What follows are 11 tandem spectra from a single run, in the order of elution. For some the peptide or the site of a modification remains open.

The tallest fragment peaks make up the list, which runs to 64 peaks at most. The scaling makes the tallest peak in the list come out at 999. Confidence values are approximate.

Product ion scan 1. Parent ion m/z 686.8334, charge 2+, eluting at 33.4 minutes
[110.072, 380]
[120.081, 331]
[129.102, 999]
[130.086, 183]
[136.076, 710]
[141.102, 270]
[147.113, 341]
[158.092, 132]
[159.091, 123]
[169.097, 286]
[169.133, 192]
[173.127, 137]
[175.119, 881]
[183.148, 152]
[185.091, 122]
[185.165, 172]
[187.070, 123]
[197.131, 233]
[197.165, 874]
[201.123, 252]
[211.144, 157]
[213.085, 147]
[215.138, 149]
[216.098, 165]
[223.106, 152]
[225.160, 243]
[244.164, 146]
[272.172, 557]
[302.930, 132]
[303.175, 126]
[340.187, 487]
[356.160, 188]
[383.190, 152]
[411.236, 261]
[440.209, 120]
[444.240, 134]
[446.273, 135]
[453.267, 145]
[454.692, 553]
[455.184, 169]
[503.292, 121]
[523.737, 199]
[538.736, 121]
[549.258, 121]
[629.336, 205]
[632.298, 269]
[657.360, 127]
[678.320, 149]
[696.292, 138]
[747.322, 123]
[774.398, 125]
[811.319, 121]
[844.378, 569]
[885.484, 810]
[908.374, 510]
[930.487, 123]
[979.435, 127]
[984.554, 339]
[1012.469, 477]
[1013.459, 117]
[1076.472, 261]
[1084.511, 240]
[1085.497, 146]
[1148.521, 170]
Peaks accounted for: no ion series assigned
Assignment: no confident match

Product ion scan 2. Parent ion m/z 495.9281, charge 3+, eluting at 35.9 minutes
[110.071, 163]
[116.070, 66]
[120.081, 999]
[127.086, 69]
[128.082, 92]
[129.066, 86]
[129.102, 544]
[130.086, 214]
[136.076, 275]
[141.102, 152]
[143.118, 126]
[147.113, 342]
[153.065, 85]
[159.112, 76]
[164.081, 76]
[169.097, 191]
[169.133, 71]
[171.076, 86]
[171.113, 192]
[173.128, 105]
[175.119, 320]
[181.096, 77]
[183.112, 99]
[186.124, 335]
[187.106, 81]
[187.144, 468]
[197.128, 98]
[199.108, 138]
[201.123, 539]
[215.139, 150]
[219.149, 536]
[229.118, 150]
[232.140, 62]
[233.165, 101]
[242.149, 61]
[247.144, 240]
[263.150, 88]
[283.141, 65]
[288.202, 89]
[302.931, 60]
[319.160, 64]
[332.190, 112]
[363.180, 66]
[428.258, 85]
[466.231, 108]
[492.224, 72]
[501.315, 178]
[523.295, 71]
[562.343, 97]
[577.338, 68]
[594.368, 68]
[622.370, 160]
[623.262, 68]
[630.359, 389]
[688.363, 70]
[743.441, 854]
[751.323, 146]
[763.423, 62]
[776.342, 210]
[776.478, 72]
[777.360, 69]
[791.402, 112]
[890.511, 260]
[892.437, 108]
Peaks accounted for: no ion series assigned
Assignment: unknown

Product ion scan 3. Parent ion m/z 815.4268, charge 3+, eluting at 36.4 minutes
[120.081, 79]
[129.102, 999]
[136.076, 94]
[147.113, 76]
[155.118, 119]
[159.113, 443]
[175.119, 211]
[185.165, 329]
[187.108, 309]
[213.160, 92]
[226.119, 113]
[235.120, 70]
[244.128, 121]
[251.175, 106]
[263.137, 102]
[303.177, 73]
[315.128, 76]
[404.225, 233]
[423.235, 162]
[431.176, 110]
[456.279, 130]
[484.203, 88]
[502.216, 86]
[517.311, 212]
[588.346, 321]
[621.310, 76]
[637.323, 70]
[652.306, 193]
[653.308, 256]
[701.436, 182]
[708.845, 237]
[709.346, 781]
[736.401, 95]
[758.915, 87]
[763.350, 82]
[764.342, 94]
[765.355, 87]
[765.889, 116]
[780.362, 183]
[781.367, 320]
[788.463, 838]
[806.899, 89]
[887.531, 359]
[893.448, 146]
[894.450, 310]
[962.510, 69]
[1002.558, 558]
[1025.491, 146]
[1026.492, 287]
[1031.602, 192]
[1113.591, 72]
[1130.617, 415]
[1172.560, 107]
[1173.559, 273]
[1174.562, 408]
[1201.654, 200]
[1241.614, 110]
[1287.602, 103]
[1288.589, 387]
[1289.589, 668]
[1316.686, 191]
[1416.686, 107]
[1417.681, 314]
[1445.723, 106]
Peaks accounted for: no ion series assigned
Assignment: unidentified

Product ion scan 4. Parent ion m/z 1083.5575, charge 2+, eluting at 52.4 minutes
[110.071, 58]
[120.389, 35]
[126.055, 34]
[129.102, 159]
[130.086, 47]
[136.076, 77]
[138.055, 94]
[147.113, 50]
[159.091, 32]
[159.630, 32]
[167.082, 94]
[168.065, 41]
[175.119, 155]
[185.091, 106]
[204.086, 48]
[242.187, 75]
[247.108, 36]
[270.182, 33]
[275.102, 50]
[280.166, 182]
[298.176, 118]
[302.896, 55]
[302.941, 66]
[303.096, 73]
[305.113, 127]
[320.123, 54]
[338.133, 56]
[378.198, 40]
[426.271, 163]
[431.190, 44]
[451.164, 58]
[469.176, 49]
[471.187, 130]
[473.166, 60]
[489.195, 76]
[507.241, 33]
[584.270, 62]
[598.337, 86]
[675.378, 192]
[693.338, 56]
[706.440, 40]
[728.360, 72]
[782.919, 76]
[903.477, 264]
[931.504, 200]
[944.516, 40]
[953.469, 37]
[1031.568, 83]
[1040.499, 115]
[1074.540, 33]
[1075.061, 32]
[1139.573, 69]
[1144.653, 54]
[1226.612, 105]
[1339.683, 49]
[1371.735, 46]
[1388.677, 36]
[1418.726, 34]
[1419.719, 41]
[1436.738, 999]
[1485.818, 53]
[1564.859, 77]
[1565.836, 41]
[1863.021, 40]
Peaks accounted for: 136.08 [Imm-Y]; 167.08 [int(PS-18)]; 175.12 [y1]; 185.09 [int(PS)]; 242.19 [int(LK)]; 280.17 [int(PSL-18)]; 298.18 [int(PSL)]; 305.11 [b2]; 426.27 [int(PSLK)]; 471.19 [b4-18]; 489.20 [b4]; 584.27 [b5-18]; 675.38 [y6]; 782.92 [y14^2]; 931.50 [y17^2]; 953.47 [y8]; 1040.50 [y9]; 1139.57 [y10]; 1339.68 [y12]; 1418.73 [y13-18]; 1419.72 [y13-17]; 1436.74 [y13]
Assignment: [Delta:H(2)C(2)]-YDPSLKPLSVSYDQATSLR
Confidence in the match: probable

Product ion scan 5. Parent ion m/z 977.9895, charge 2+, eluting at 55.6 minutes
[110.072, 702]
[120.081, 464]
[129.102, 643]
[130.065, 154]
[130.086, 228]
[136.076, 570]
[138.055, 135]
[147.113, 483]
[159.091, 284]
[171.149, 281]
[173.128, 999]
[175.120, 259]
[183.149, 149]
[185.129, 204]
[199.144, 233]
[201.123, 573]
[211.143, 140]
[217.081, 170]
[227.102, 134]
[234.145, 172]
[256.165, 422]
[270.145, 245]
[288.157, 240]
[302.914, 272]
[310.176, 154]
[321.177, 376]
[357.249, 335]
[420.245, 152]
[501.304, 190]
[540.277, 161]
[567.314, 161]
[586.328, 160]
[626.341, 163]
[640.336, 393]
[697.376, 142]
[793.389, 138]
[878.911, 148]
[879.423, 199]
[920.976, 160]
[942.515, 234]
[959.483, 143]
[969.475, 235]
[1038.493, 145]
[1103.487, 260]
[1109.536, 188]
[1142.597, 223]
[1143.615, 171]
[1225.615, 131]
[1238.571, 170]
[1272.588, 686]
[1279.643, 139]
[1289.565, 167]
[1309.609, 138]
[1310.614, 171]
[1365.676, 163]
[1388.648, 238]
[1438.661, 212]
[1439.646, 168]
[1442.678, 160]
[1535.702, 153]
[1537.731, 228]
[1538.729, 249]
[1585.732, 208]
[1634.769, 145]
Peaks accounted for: 120.08 [Imm-F]; 129.10 [y1-18]; 130.09 [y1-17]; 147.11 [y1]; 159.09 [Imm-W]; 171.15 [a2]; 199.14 [b2]; 234.15 [y2]; 321.18 [y3]; 420.25 [y4]; 567.31 [y5]; 878.91 [y17^2]; 969.48 [precursor-17^2]; 1272.59 [y11]; 1289.57 [b13]; 1388.65 [b14]; 1535.70 [b15]; 1634.77 [b16]
Assignment: VVADGAGLPGEDWVFVSSK + a sodium ion in place of a proton (+21.982 Da) (site open)
Confidence in the match: probable

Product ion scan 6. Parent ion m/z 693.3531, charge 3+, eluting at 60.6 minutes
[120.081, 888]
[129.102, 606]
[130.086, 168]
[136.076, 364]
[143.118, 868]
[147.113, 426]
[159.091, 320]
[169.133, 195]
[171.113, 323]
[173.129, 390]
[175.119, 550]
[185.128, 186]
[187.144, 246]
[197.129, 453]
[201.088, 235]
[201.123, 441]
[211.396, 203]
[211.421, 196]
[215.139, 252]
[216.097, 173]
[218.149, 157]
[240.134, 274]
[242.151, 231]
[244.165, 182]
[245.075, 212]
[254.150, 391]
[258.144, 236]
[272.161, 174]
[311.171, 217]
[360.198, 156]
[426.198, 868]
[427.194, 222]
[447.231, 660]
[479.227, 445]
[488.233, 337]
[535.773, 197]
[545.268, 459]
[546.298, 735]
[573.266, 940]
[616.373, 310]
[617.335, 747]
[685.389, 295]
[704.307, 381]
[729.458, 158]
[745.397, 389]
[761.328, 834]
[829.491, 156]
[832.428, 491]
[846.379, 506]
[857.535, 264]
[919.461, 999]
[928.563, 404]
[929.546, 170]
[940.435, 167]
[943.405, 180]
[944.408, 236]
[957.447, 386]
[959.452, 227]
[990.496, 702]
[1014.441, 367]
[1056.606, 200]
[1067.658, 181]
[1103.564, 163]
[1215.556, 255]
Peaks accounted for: 120.08 [Imm-F]; 143.12 [int(GI-28)]; 169.13 [a2]; 171.11 [int(GI)]; 175.12 [y1]; 185.13 [int(LA)]; 187.14 [int(IT-28)]; 197.13 [b2]; 215.14 [int(IT)]; 216.10 [int(SQ)]; 240.13 [int(AVS-18)]; 254.15 [int(GIT-18)]; 258.14 [int(AVS)]; 272.16 [int(GIT)]; 311.17 [b3]; 360.20 [y3]; 426.20 [b4]; 447.23 [y4]; 545.27 [a5]; 546.30 [y5]; 573.27 [b5]; 617.34 [y6]; 704.31 [b6]; 745.40 [y7]; 761.33 [b7]; 832.43 [y8]; 919.46 [y9]; 957.45 [b9-18]; 990.50 [y10]
Assignment: [Delta:H(2)C(2)]-LGNDFMGITLASSQAVSNAR
Confidence in the match: probable

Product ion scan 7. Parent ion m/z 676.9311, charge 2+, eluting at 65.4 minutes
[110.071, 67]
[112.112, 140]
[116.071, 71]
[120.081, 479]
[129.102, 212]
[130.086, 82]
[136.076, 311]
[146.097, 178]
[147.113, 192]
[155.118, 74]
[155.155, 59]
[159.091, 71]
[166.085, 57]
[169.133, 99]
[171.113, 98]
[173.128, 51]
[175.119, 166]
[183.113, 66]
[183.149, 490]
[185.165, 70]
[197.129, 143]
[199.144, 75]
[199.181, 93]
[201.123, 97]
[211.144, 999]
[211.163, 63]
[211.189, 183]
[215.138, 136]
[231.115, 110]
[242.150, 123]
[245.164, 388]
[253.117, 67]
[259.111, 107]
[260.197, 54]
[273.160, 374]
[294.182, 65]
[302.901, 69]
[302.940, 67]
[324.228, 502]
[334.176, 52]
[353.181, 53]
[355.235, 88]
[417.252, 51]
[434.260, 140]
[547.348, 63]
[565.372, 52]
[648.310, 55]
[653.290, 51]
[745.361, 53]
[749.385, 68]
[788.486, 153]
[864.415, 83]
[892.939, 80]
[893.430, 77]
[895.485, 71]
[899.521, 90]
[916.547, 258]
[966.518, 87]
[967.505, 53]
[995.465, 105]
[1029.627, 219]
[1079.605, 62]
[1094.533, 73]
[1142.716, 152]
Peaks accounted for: 112.11 [a1]; 129.10 [y1-18]; 130.09 [y1-17]; 147.11 [y1]; 183.15 [a2]; 211.14 [b2]; 260.20 [y2]; 324.23 [b3]; 355.24 [int(LIQ)]; 434.26 [y4]; 547.35 [y5]; 565.37 [b5]; 788.49 [y7]; 899.52 [y8-17]; 916.55 [y8]; 1029.63 [y9]; 1142.72 [y10]
Assignment: [Delta:H(2)C(2)]-LALIQLQISSIK
Confidence in the match: probable

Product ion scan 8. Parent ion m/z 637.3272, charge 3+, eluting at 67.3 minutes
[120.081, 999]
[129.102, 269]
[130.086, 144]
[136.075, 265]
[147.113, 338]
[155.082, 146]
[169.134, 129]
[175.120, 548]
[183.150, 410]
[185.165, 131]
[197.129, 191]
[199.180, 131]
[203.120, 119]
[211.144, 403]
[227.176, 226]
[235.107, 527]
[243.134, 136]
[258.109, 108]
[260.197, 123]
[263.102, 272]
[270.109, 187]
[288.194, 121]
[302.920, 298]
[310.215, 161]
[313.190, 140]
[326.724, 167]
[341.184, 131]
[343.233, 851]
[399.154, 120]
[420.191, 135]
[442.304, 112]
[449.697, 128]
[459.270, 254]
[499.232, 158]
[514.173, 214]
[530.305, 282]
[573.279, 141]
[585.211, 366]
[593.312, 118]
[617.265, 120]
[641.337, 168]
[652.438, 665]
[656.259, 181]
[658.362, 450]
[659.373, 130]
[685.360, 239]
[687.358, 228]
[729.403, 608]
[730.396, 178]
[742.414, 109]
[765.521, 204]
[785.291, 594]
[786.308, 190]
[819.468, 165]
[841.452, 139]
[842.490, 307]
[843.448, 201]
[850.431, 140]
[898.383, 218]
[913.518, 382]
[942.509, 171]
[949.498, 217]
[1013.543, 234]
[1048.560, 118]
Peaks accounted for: 175.12 [y1]; 258.11 [int(DAA)]; 270.11 [b2]; 313.19 [int(LAQ)]; 399.15 [b3]; 459.27 [y4]; 514.17 [b4]; 530.31 [y5]; 585.21 [b5]; 641.34 [y6-17]; 656.26 [b6]; 658.36 [y6]; 729.40 [y7]; 785.29 [b7]; 842.49 [y8]; 898.38 [b8]; 913.52 [y9]
Assignment: [Delta:H(2)C(2)]-NEEDAAELVALAQAVNAR
Confidence in the match: probable

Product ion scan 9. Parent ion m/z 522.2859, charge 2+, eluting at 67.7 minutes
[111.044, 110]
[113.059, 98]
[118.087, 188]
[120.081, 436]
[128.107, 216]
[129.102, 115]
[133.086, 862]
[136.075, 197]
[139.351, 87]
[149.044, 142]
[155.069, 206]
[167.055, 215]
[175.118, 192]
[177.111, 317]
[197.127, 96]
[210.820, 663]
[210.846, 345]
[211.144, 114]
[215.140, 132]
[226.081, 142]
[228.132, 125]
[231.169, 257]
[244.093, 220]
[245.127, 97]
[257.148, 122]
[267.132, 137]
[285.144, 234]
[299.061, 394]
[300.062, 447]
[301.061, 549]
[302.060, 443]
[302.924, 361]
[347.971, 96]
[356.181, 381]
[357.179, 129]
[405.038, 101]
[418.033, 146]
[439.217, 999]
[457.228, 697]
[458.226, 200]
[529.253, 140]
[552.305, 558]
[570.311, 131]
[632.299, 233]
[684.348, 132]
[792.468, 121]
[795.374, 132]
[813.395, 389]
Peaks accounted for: 118.09 [y1]; 128.11 [a1]; 231.17 [y2]; 257.15 [a2]; 267.13 [b2-18]; 285.14 [b2]; 356.18 [b3]; 439.22 [b4-18]; 457.23 [b4]; 458.23 [int(TINE)]; 552.31 [b5-18]; 570.31 [b5]; 684.35 [b6]; 813.40 [b7]
Assignment: [Acetyl]-LEATINELV
Confidence in the match: probable

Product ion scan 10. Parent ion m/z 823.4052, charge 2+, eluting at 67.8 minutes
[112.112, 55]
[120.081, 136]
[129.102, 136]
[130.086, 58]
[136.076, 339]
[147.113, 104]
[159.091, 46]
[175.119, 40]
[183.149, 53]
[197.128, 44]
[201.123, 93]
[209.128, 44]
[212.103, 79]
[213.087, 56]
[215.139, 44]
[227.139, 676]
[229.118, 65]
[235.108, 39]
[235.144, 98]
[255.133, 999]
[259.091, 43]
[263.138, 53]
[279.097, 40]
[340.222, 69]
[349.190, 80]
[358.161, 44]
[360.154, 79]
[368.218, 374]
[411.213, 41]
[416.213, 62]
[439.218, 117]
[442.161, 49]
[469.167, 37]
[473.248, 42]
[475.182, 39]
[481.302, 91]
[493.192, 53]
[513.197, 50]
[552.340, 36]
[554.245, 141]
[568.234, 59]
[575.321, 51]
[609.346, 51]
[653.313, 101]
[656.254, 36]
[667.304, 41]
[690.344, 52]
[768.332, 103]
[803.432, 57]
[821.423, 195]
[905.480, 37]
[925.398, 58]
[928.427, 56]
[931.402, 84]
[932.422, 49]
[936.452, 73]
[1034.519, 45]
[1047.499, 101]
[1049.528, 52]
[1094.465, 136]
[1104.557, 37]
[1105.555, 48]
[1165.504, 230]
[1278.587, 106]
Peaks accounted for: 129.10 [y1-18]; 130.09 [y1-17]; 136.08 [Imm-Y]; 147.11 [y1]; 227.14 [a2]; 235.11 [int(AY)]; 255.13 [b2]; 279.10 [int(YD)]; 340.22 [a3]; 368.22 [b3]; 439.22 [y3]; 442.16 [int(YYD)]; 481.30 [b4]; 493.19 [int(YDVD)]; 513.20 [int(AYYD)]; 552.34 [b5]; 554.25 [y4]; 653.31 [y5]; 768.33 [y6]; 931.40 [y7]; 1094.47 [y8]; 1165.50 [y9]; 1278.59 [y10]
Assignment: [Delta:H(2)C(2)]-DLLIAYYDVDYEK
Confidence in the match: probable

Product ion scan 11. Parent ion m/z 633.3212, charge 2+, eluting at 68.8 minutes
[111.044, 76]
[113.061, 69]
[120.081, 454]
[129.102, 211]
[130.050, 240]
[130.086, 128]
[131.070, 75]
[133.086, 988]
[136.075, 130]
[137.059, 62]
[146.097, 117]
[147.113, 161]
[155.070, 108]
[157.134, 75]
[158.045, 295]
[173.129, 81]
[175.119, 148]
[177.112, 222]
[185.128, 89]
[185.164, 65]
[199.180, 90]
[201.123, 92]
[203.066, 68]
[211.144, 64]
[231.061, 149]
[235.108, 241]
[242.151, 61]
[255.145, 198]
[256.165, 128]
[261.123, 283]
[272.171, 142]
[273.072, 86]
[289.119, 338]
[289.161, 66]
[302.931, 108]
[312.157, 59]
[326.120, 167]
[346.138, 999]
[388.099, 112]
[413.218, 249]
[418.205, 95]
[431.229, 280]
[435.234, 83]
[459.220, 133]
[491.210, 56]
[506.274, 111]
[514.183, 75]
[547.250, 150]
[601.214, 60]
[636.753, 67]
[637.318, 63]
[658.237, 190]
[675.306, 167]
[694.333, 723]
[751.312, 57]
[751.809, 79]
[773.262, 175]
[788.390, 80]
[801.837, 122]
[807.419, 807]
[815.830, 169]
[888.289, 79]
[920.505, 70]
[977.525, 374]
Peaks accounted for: 120.08 [Imm-F]; 136.08 [Imm-Y]; 146.10 [a1]; 175.12 [y1]; 235.11 [int(AY)]; 255.15 [y2-17]; 261.12 [a2]; 272.17 [y2]; 289.12 [b2]; 346.14 [b3]; 418.21 [y3-17]; 431.23 [a4]; 435.23 [y3]; 459.22 [b4]; 506.27 [y4]; 637.32 [y5]; 694.33 [y6]; 807.42 [y7]; 920.51 [y8]; 977.53 [y9]
Assignment: [Delta:H(2)C(2)]-FDGILGMAYPR
Confidence in the match: probable

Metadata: The sample was sourced from Homo sapiens. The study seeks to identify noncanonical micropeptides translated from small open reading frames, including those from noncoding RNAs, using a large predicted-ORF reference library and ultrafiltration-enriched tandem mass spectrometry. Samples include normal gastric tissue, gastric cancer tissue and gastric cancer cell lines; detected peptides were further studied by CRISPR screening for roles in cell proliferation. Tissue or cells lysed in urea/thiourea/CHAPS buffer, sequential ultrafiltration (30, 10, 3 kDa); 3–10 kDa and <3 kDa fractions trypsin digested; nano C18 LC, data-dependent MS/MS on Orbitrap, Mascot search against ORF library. Experimental condition: extract: 3-10 kDa ultrafiltration fraction. Digestion was done with trypsin. Peptides were fragmented with HCD and the spectra were recorded on Orbitrap Fusion Lumos.